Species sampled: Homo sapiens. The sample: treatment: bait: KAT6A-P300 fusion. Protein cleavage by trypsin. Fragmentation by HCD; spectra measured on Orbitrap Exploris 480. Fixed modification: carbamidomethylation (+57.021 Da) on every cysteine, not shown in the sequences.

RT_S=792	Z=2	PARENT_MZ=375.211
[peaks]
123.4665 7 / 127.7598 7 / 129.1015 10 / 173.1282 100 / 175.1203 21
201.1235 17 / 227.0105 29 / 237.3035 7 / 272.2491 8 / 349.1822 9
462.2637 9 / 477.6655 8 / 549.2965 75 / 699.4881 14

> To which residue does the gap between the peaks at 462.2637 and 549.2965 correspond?
That is a gap of 87.0328, so it matches serine (S) (residue mass 87.0320).

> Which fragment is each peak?
173.13 is a2 | 549.30 is y5 | 175.12 is y1 | 201.12 is b2 | 462.26 is y4 | 349.18 is y3

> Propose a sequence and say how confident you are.
#1 SISLSSR | 98%

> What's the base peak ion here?
The m/z 173.1282 peak is a2, meaning the first 2 residues (SI), charge 1+, minus CO.

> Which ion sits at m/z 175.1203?
The ion y1 gives the peak at m/z 175.1203; it corresponds to the last residue (R), charge 1+.